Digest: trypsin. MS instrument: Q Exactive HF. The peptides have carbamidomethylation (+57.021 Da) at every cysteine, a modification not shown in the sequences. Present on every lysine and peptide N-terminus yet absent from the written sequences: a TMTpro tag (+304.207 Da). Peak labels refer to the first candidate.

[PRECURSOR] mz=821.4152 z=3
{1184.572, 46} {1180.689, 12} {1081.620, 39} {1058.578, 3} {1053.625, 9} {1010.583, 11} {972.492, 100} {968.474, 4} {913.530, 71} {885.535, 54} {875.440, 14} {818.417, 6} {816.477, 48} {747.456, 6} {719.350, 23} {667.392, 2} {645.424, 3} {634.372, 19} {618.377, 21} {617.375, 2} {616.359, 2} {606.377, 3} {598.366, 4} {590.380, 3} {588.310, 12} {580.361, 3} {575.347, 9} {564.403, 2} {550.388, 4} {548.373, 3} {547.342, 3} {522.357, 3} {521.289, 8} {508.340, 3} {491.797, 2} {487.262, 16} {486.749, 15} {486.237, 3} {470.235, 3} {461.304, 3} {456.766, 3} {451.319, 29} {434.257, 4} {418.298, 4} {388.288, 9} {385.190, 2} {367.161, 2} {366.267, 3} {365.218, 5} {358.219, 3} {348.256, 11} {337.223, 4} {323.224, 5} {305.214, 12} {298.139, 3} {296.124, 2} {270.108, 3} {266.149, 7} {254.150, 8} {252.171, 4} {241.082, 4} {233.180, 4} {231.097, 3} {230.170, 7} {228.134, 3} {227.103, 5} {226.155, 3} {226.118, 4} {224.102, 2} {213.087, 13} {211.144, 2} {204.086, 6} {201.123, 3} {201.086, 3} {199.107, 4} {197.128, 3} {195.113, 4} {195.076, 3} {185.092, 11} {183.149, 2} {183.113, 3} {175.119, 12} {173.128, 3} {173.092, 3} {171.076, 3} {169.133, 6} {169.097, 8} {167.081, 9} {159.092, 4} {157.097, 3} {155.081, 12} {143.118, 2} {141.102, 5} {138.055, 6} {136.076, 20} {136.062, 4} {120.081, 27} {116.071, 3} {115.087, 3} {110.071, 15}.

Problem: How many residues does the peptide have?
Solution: Number of residues: 21.

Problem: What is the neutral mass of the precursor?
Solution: First m/z − 1.00728, then × 3: 2461.224 Da.

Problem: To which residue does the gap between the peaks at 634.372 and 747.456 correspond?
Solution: Observed difference: 113.084. Matching residue: leucine or isoleucine (L/I). Residue mass: 113.084.

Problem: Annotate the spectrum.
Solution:
175.119: y1 +R
487.262: y5
588.310: y6 +T
719.350: y7 +M
818.417: y8 +V
875.440: y9 +G
972.492: y10 +P
486.749: y10++
1184.572: y12 +PD
434.257: b1 +E
521.289: b2 +S
634.372: b3 +L
747.456: b4 +L
470.235: y5-NH3
616.359: b3-H2O
816.477: b5-H3PO4
913.530: b6-H3PO4
1010.583: b7-H3PO4
1081.620: b8-H3PO4
1180.689: b9-H3PO4
606.377: a3
141.102: internal-PA-CO
155.081: internal-PG
157.097: internal-GV
169.097: internal-PA
169.133: internal-VP-CO
173.128: internal-SL-CO
183.113: internal-SL-H2O
185.092: internal-PD-CO
195.113: internal-PP
197.128: internal-VP
199.107: internal-TP
201.123: internal-SL
213.087: internal-PD
254.150: internal-PGV
266.149: internal-PPA
270.108: internal-DPG
365.218: internal-PPAV
367.161: internal-PDPG
385.190: internal-PGVM
486.237: internal-PGVMT
305.214: whole tag

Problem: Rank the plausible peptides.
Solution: ESLLS[+79.9663]PPAVPDPGVMTPGSAR - 0.99

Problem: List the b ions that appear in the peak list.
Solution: b1, b2, b3 and b4.

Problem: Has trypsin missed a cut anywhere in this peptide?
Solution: It has none.

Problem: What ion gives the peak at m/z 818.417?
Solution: m/z 818.417 represents y8, namely the last 8 residues (VMTPGSAR), charge 1+.